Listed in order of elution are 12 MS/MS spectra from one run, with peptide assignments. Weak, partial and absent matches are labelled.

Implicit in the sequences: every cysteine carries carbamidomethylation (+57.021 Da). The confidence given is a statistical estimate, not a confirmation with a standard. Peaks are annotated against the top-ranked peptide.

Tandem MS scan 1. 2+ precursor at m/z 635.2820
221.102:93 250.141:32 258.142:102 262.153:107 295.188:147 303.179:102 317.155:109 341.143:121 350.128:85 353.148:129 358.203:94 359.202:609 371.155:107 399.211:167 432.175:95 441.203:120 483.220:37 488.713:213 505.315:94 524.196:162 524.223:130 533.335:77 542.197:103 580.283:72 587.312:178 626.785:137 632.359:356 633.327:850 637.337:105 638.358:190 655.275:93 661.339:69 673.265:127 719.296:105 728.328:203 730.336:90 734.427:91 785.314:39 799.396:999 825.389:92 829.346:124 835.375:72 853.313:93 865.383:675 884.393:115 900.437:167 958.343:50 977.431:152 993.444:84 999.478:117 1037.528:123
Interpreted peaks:
y6 728.328
y7 865.383
y8 993.444
b5 673.265
y8-NH3++ 488.713
b4-H2O 524.223
b5-H2O 655.275
Call: EFQHMESSFK
Estimated confidence: 90%
Theoretical neutral mass: 1268.5496 Da
Residues whose order the peaks leave open: E1-F2, E6-K10

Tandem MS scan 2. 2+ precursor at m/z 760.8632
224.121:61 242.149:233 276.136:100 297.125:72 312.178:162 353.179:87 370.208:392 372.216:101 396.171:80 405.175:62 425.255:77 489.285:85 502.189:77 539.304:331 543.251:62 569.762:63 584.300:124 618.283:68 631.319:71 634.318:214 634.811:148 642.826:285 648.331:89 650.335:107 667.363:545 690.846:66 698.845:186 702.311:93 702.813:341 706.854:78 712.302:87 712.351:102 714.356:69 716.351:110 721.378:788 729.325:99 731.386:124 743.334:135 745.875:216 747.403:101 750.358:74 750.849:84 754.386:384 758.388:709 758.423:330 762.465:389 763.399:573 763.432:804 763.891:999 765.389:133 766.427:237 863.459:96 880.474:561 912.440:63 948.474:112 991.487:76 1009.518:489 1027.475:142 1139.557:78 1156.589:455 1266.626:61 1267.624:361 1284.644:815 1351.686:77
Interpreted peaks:
y6 648.331
y7 747.403
y9 948.474
Call: EEVSQSNVSDGLTR
Estimated confidence: 60%

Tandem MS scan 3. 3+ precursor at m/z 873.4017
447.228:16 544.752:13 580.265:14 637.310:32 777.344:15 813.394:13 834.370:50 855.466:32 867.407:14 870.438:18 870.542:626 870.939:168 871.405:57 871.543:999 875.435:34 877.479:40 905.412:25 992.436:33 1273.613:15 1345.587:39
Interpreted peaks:
y4 447.228
y7 777.344
y8 834.370
y9 905.412
y10 992.436
y13 1273.613
y13++ 637.310
b14 1345.587
y11-NH3++ 544.752
y12-NH3++ 580.265
prec-H2O+++ 867.407
Call: QPVSESSTSNAAADPALSAGDSQGSQR
Estimated confidence: 60%

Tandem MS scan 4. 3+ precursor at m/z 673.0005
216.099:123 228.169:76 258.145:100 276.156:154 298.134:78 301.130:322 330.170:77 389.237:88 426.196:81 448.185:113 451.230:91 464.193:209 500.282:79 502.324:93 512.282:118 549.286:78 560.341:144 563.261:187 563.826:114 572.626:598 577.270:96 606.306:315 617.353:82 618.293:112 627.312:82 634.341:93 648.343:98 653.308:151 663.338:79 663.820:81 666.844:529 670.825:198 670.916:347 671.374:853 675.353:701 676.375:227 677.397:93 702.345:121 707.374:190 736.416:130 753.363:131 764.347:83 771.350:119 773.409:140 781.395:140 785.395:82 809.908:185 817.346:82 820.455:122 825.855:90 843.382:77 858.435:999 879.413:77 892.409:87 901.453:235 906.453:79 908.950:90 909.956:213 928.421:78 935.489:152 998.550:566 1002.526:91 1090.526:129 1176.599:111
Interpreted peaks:
y2 276.156
y3 389.237
y4 502.324
y6 736.416
y8 1002.526
y10 1176.599
y15++ 781.395
y16++ 809.908
y17++ 858.435
y17+++ 572.626
y18++ 908.950
y18+++ 606.306
y2-H2O 258.145
Call: AETPGSGAGISSEHYAILEK
Estimated confidence: 99%
Theoretical neutral mass: 2015.9800 Da
Residues whose order the peaks leave open: A1-E2, S6-I10, E13-H14, Y15-A16, E19-K20

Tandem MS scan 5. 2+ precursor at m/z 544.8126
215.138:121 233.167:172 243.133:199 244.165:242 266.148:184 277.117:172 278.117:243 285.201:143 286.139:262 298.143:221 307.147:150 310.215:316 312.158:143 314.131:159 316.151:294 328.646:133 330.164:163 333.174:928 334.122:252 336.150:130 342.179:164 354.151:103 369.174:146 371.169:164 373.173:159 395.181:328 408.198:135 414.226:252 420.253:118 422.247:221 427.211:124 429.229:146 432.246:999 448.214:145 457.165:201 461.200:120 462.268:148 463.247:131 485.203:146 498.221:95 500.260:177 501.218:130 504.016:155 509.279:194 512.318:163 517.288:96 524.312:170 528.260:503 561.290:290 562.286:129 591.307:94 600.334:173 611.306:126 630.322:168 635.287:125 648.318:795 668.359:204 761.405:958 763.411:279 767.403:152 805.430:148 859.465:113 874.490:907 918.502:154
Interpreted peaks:
y3 333.174
y4 432.246
y5 561.290
y6 648.318
y7 761.405
y8 874.490
b2 215.138
y3-NH3 316.151
b3-H2O 310.215
internal EVG 286.139
internal LSE-H2O 312.158
internal LSE 330.164
internal SEVG 373.173
Call: LTILSEVGEK
Estimated confidence: 99%
Theoretical neutral mass: 1087.6125 Da
Residues whose order the peaks leave open: L1-T2, G8-K10

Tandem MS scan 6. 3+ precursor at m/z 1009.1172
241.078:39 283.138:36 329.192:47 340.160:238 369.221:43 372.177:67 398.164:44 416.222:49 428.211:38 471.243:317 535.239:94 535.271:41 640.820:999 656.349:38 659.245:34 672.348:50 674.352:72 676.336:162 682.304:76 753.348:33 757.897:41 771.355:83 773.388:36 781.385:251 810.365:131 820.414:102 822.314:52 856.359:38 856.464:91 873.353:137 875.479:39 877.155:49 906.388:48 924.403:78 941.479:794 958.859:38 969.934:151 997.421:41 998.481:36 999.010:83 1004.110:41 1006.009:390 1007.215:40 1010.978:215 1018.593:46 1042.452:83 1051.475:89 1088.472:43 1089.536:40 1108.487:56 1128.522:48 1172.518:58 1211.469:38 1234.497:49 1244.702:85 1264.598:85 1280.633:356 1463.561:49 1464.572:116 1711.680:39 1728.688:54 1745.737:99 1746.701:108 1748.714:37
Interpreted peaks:
y3 329.192
y4 416.222
y6 672.348
y7 773.388
y9 941.479
y9++ 471.243
y10++ 535.271
y13 1280.633
y13++ 640.820
y14++ 676.336
y19++ 969.934
y20++ 1051.475
y21++ 1108.487
y22++ 1172.518
b3 372.177
b4 535.239
b5 682.304
b6 810.365
b7 924.403
b9 1234.497
b11 1463.561
y20-H2O++ 1042.452
b2-H2O 241.078
b7-H2O 906.388
b14-NH3 1728.688
internal PNA 283.138
internal NAPG 340.160
internal DPNA 398.164
Call: EELYFQNYM[+15.9949]NDPNAPGGQPATQQSGPR
Estimated confidence: 99%
Theoretical neutral mass: 3024.3308 Da
Residues whose order the peaks leave open: E1-L3, N10-D11, P12-N13, P15-G17, P19-A20, G25-R27

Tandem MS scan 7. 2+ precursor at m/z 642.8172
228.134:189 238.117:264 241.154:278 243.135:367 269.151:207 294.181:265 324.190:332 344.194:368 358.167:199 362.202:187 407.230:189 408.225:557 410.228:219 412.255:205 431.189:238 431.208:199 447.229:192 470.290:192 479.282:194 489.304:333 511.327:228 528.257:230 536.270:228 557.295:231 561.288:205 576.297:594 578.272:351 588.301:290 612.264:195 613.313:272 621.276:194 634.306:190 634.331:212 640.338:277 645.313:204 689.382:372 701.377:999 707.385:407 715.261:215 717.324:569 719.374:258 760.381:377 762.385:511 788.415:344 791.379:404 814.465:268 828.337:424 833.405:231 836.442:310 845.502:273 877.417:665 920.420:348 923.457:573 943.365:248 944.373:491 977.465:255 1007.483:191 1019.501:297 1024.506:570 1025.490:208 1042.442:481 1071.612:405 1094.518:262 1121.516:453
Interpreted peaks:
y2 294.181
y3 408.225
y5 707.385
y6 836.442
y7 923.457
y8 1024.506
y9++ 561.288
b7 877.417
y4-H2O 576.297
y8-NH3 1007.483
b4-H2O 431.189
b9-NH3 1121.516
prec-NH3++ 634.306
Call: YPTSELWNFK
Estimated confidence: 99%
Theoretical neutral mass: 1283.6186 Da
Residues whose order the peaks leave open: L6-W7, F9-K10

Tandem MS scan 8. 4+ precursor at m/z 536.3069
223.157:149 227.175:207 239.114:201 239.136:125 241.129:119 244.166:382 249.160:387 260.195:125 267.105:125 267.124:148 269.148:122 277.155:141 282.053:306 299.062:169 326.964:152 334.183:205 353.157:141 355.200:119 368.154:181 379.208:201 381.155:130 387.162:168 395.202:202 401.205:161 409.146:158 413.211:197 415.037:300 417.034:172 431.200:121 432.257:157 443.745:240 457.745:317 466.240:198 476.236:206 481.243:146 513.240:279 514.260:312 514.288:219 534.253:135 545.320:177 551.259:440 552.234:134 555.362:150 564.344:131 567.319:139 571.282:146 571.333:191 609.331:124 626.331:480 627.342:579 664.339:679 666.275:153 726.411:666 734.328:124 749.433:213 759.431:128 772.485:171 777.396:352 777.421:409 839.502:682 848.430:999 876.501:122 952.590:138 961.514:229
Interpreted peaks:
y3 413.211
y4 514.260
y5 627.342
y6 726.411
y7 839.502
y8 952.590
y9++ 545.320
b2 277.155
y3-H2O 395.202
y5-H2O 609.331
y6-NH3++ 355.200
b14-H2O++ 749.433
a2 249.160
internal THE 368.154
internal HAGL 379.208
Call: YLLGDHAGLIHLLVITHEK
Estimated confidence: 90%
Theoretical neutral mass: 2141.1997 Da
Residues whose order the peaks leave open: Y1-L2, L3-I10, H17-K19

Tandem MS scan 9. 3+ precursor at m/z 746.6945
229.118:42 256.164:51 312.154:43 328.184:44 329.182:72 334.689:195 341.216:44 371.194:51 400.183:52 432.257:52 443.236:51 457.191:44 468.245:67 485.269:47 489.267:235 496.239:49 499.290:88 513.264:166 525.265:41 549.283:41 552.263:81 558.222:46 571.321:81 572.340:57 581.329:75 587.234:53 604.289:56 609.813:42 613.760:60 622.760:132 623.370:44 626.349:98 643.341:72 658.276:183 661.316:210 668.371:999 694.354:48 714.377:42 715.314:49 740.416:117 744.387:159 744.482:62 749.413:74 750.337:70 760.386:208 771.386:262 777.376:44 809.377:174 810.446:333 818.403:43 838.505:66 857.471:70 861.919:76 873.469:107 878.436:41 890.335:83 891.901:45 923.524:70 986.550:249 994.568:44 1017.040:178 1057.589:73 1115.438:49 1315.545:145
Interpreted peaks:
y5 571.321
y6 668.371
y6++ 334.689
y8 810.446
y9 923.524
y10 994.568
y12++ 626.349
b3 329.182
b8 890.335
b12 1315.545
y10-NH3++ 489.267
b3-NH3 312.154
internal AAI 256.164
Call: TVQSDDEDPWAAIAAPPPTTR
Estimated confidence: 90%
Theoretical neutral mass: 2237.0600 Da
Residues whose order the peaks leave open: T1-Q3, S4-D8, W10-A11, P17-R21

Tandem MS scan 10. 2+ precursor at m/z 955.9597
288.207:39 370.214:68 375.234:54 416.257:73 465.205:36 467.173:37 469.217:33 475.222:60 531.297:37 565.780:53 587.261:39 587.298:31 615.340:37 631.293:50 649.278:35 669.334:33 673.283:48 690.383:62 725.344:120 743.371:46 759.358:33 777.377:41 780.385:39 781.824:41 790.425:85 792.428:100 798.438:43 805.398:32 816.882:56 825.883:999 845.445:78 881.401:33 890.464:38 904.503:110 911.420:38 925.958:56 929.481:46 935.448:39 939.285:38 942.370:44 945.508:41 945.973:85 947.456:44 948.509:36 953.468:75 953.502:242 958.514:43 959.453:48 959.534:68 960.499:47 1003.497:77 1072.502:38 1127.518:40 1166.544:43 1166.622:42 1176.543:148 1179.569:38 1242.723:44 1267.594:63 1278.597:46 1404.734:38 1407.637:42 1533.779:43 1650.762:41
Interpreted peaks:
y2 288.207
y3 416.257
y8 845.445
y11 1176.543
y15 1650.762
y15++ 825.883
y10-NH3 1072.502
y15-H2O++ 816.882
prec-NH3++ 947.456
Call: LFPFETSEDSDGGIQIR
Estimated confidence: 90%
Theoretical neutral mass: 1909.9058 Da
Residues whose order the peaks leave open: L1-F2, P3-T6, S7-D9, S10-I14, I16-R17

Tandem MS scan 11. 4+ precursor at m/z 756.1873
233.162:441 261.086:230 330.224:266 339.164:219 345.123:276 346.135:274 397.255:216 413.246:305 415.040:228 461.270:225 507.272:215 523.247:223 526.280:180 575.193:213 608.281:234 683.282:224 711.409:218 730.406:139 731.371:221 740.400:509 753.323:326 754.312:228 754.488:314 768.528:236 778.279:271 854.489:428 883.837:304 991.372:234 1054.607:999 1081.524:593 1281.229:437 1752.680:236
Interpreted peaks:
y7 768.528
y19++ 1054.607
y24++ 1281.229
y24+++ 854.489
b4 461.270
b7 730.406
a2 233.162
Call: FLLSPTALAGIVTLLHACLDM[+15.9949]KPIILGK
Estimated confidence: 60%

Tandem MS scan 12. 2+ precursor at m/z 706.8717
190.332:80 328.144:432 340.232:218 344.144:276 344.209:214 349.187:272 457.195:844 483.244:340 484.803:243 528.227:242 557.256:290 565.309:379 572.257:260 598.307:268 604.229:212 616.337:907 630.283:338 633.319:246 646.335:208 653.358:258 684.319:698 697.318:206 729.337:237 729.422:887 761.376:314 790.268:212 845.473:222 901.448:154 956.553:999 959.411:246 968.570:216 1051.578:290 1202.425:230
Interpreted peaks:
y6 616.337
y7 729.422
y9 956.553
b3 328.144
b4 457.195
b6 684.319
Call: [+42.0106]-GDLENLLLEAAGR
Estimated confidence: 90%
Theoretical neutral mass: 1411.7307 Da
Residues whose order the peaks leave open: G1-L3, N5-L6, L8-R13

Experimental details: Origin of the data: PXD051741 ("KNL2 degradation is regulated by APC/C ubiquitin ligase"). Species: Arabidopsis thaliana. Conditions of this sample: extract: IgG bead affinity purification, in-gel tryptic digest. The digest was prepared with trypsin. The spectra were recorded on maXis.